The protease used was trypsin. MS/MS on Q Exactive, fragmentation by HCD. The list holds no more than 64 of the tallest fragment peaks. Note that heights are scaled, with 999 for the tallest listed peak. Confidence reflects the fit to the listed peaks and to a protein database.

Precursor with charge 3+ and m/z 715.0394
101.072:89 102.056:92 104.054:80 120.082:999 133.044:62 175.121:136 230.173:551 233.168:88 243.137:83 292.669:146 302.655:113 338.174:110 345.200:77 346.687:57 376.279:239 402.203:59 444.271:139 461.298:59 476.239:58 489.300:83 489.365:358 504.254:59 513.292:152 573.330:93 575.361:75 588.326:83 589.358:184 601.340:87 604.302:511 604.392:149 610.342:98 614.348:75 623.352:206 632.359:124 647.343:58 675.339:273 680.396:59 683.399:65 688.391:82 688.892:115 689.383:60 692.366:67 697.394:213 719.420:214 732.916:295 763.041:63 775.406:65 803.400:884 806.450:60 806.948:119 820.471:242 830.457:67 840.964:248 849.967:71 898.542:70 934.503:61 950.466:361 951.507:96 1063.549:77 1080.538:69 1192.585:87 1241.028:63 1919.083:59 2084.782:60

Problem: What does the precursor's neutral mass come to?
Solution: 2142.096 Da, i.e. (m/z − 1.00728) × 3.

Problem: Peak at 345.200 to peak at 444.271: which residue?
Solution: The step is 99.071; valine (V) has residue mass 99.068 and matches it.

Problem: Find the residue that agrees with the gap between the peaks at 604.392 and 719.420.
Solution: That is a gap of 115.028, so it matches aspartate (D) (residue mass 115.027).

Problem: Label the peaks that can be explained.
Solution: 101.072 imm Q, 102.056 imm E, 104.054 imm M, 120.082 imm F, 133.044 imm C(cam), 230.173 tag ion, 243.137 internal LE, 345.200 b1, 444.271 b2, 489.365 y2, 588.326 y8-18^2, 604.302 b3, 604.392 y3, 647.343 a4, 675.339 b4, 719.420 y4, 775.406 a5, 803.400 b5, 820.471 y5, 950.466 b6, 951.507 y6, 1063.549 b7, 1192.585 b8

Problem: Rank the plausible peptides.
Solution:
#1 (+229.16)-DVC(+57.02)AQFLEMTDDK(+229.16)L	0.99